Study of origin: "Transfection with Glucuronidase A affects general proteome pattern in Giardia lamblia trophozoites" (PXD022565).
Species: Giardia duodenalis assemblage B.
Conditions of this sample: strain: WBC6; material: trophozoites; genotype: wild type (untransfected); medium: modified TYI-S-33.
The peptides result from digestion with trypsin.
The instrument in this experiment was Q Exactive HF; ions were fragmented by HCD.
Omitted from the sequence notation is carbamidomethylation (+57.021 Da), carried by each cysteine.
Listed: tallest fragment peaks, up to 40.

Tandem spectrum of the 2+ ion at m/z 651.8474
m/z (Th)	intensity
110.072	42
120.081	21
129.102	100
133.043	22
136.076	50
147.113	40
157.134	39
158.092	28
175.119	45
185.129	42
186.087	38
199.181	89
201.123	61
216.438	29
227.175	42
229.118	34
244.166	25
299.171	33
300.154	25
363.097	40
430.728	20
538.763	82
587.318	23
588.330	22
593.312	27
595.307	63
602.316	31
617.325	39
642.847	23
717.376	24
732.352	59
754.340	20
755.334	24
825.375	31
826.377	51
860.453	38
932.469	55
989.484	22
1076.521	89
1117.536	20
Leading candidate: ILSEKDAELER (99%)
Modified residues: none | Elemental formula: C55H95N15O21 | Bond coverage: 7 of 10 | Observed mass: 1301.680 Da | Order taken from the database: A7-E10
Explained peaks:
158.092 → y1-NH3
175.119 → y1
199.181 → a2
227.175 → b2
430.728 → y7++
538.763 → y9++
595.307 → y10++
617.325 → y5
642.847 → p-H2O++
732.352 → y6
860.453 → y7
989.484 → y8
1076.521 → y9